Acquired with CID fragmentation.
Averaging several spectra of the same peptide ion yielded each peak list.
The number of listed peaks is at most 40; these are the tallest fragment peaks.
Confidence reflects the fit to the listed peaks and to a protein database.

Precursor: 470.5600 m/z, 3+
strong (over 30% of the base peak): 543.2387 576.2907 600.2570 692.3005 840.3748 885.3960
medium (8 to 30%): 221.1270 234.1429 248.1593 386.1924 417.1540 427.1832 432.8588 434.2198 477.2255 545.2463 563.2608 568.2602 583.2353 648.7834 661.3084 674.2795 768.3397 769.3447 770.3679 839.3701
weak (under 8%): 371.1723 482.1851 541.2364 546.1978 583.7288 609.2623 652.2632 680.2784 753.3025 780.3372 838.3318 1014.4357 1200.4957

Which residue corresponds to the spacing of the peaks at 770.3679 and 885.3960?
The step is 115.0281; aspartate (D) has residue mass 115.0269 and matches it.

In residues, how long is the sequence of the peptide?
It has 13 residues.

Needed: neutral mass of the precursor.
M = (m/z − 1.00728) × 3 = 1408.658 Da.

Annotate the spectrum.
[(543.2387, "y10++"), (600.2570, "y11++"), (576.2907, "y5+"), (885.3960, "y8+"), (432.8588, "y12+++"), (648.7834, "y12++"), (770.3679, "y7+"), (477.2255, "y4+"), (234.1429, "y2+"), (1014.4357, "y9+"), (680.2784, "b7-NH3+")]

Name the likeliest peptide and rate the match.
LPNAEDGHVDQSK (firm)